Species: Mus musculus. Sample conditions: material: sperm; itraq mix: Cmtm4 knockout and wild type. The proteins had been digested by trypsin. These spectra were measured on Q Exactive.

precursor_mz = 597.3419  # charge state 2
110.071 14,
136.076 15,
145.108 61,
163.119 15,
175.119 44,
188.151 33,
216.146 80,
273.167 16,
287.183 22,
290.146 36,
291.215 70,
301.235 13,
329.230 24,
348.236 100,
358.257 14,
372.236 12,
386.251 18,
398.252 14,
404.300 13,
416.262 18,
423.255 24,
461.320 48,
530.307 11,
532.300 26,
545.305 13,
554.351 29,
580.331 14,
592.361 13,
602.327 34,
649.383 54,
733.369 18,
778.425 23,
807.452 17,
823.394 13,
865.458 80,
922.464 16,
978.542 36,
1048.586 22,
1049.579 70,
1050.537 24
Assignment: [iTRAQ4plex]-AISEGMLGK[iTRAQ4plex]
Match confidence: 99%
Competing matches: n/a
Modified residues: an iTRAQ 4-plex tag on the N-terminus and an iTRAQ 4-plex tag on K9
Elemental formula: C46[13C]6H92N12[15N]2O15S
Theoretical neutral mass: 1192.6729 Da
Explained intensity: 60%
Backbone bonds with an ion: 8 of 8
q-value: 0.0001
Termini: one end was not made by the enzyme
Interpreted peaks:
110.071 14 ?,
136.076 15 ?,
145.108 61 cleaved tag,
163.119 15 ?,
175.119 44 ?,
188.151 33 a1+,
216.146 80 b1+,
273.167 16 ?,
287.183 22 ?,
290.146 36 ?,
291.215 70 y1+,
301.235 13 a2+,
329.230 24 b2+,
348.236 100 y2+,
358.257 14 ?,
372.236 12 ?,
386.251 18 ?,
398.252 14 b3-H2O+,
404.300 13 ?,
416.262 18 b3+,
423.255 24 ?,
461.320 48 y3+,
530.307 11 ?,
532.300 26 ?,
545.305 13 b4+,
554.351 29 ?,
580.331 14 ?,
592.361 13 y4+,
602.327 34 b5+,
649.383 54 y5+,
733.369 18 b6+,
778.425 23 y6+,
807.452 17 ?,
823.394 13 ?,
865.458 80 y7+,
922.464 16 ?,
978.542 36 y8+,
1048.586 22 ?,
1049.579 70 ?,
1050.537 24 ?